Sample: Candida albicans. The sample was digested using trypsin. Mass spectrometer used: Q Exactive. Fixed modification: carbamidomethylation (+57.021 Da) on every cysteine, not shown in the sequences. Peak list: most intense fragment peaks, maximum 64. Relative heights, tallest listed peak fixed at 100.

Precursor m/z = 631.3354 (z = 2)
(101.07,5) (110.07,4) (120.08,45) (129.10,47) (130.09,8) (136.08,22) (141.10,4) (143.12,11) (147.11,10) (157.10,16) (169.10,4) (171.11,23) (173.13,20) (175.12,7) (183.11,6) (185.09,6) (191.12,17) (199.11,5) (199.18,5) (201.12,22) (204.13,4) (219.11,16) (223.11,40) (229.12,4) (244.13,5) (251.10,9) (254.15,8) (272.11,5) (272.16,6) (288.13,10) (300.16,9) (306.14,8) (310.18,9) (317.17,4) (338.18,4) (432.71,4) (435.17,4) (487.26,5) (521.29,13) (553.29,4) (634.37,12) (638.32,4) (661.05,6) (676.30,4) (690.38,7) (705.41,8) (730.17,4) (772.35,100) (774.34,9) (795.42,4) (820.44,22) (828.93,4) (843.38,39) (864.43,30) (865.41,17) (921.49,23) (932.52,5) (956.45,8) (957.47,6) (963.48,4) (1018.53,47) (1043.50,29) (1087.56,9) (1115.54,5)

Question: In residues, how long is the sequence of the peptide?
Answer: 13 residues long.

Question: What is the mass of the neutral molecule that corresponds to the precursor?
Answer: Computed: 1260.656 Da. Method: (m/z − 1.00728) × 2.

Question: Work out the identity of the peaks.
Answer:
147.11	y1 +K
521.29	y5
634.37	y6 +I
705.41	y7 +A
820.44	y8 +D
921.49	y9 +T
553.29	y11++ +SP
157.10	b2 +GV
244.13	b3 +S
130.09	y1-NH3
1087.56	y11-H2O
129.10	a2
254.15	int AIS-H2O
272.16	int AIS
300.16	int DAI

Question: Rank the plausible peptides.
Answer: GVSPTDAISSLSK
Confidence: secure, 99%

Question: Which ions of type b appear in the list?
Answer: b2 and b3.